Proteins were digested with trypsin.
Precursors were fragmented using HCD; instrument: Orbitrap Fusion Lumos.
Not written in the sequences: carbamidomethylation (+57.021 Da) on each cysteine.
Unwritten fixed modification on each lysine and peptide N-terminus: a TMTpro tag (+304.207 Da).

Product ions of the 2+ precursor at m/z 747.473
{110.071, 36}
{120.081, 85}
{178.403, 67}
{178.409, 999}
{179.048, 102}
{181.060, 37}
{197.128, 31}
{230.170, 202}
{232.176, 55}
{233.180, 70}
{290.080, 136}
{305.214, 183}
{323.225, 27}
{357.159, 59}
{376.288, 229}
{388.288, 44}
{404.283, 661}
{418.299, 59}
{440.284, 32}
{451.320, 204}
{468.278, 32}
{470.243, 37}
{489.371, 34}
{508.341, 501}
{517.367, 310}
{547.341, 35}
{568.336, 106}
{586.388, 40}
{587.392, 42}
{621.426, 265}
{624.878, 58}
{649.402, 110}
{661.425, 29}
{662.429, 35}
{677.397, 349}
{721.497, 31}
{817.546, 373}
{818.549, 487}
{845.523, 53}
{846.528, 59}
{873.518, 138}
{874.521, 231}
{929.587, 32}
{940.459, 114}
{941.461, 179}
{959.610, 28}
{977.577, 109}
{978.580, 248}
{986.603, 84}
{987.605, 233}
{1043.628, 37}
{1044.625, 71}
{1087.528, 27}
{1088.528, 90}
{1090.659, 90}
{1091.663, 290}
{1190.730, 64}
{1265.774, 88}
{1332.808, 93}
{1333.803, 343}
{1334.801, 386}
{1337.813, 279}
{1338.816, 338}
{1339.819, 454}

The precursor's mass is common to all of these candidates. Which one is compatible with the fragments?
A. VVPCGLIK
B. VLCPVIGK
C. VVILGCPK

B, i.e. VLCPVIGK. Ion types: b and y; matched: 4 for A, 12 for B and 4 for C.

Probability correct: 99%
Fragment matches:
  305.21 intact tag
  357.16 int CPV
  376.29 a(1)
  404.28 b(1)
  451.32 y(1)
  470.24 int LCPV
  489.37 a(2)
  508.34 y(2)
  517.37 b(2)
  621.43 y(3)
  649.40 a(3)
  677.40 b(3)
  817.55 y(5)
  845.52 a(5)
  873.52 b(5)
  977.58 y(6)
  986.60 b(6)
  1043.63 b(7)
  1090.66 y(7)